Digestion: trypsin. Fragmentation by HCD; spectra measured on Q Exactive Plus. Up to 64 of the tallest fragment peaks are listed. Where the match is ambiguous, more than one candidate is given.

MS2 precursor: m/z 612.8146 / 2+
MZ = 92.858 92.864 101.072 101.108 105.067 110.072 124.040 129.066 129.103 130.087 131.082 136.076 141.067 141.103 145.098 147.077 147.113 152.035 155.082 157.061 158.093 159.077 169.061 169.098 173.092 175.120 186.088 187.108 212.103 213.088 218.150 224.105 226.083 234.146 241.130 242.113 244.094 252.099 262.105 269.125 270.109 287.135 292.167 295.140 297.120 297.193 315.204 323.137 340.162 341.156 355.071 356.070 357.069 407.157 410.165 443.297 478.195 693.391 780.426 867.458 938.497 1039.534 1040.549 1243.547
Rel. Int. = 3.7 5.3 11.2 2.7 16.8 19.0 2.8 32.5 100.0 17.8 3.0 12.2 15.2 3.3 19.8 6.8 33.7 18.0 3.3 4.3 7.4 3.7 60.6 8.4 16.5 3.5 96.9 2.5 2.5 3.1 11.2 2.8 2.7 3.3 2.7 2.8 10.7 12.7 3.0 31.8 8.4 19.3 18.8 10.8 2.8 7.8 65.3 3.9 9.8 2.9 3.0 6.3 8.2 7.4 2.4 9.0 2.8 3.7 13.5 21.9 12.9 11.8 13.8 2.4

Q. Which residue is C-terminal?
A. The residue is lysine (K).

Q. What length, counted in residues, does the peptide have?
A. Peptide length = 12 residues.

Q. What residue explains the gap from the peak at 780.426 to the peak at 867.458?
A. The gap comes to 87.032. The residue that fits is serine (S), residue mass 87.032.

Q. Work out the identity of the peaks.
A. 101.072: immonium Q, 101.108: immonium K, 129.103: y1-18, 130.087: y1-17, 131.082: int AS-28, 136.076: immonium Y, 141.067: int AS-18, 141.103: int PA-28, 145.098: int TA-28, 147.113: y1, 155.082: int TA-18, 158.093: a2, 159.077: int AS, 169.061: b2-17, 169.098: int PA, 173.092: int TA, 186.088: b2, 218.150: y2, 244.094: int SSS-18, 262.105: int SSS, 269.125: b3-18, 270.109: b3-17, 287.135: b3, 292.167: int YK, 297.193: y3-18, 315.204: y3, 340.162: b4-18, 443.297: y4, 693.391: y6, 780.426: y7, 867.458: y8, 938.497: y9, 1039.534: y10

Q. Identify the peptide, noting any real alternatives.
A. GQTASSSYKPAK (very strong)